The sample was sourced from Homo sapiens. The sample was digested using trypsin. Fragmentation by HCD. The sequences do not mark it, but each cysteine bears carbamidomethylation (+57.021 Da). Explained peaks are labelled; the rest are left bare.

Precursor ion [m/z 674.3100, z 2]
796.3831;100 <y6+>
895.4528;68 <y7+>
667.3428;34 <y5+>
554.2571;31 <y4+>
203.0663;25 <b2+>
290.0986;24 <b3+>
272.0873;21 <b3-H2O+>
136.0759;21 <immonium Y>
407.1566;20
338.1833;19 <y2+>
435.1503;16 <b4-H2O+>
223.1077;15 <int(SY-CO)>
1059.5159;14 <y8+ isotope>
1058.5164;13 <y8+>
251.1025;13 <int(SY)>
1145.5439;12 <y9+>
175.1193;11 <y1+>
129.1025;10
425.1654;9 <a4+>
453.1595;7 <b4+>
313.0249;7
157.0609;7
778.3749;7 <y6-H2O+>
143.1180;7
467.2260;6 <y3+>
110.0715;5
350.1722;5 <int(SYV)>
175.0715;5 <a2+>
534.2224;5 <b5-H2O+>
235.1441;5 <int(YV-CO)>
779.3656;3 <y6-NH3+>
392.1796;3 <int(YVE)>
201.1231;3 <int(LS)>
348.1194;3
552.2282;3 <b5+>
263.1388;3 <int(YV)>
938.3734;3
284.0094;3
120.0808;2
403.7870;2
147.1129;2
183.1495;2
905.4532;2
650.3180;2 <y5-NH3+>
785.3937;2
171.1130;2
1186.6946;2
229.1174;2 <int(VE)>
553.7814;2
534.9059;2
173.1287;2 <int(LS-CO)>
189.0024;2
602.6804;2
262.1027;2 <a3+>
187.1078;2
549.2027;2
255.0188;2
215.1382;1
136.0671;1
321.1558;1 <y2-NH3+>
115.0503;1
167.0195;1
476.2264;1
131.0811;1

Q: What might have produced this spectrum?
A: SDSYVELSQ[+0.9840]YR
ID confidence: 0.99

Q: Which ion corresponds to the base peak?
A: m/z 796.3831 corresponds to y6+, i.e. the last 6 residues (ELSQYR), charge 1+.

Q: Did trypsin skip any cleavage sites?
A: No missed sites.